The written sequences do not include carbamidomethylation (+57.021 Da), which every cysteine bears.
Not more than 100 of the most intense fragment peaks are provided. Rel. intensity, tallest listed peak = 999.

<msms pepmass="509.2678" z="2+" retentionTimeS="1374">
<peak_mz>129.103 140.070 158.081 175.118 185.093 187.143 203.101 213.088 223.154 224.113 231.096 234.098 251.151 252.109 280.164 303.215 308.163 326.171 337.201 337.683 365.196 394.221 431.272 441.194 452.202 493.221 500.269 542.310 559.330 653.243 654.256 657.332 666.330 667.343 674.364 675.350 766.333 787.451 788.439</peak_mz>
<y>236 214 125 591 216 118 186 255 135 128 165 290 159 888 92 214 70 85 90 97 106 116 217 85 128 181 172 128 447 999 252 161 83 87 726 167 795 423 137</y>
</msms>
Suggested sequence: ETLDQQKR
Confidence: confident, 99%
Other possibilities: none close
Modifications: none
Precursor mass error: -4.0 ppm
Explained intensity: 43%
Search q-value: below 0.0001
Species: Rattus norvegicus
Order taken from the database: E1-T2
Identified fragments: 175.118 -> y1, 303.215 -> y2, 431.272 -> y3, 559.330 -> y4, 280.164 -> y4^2+, 674.364 -> y5, 337.683 -> y5^2+, 787.451 -> y6, 394.221 -> y6^2+, 231.096 -> b2, 542.310 -> y4-NH3, 657.332 -> y5-NH3, 213.088 -> b2-H2O, 326.171 -> b3-H2O, 441.194 -> b4-H2O, 203.101 -> a2, 500.269 -> prec-H2O^2+

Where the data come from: The sample was prepared from Rattus norvegicus. enzyme=trypsin. Source instrument: Q Exactive.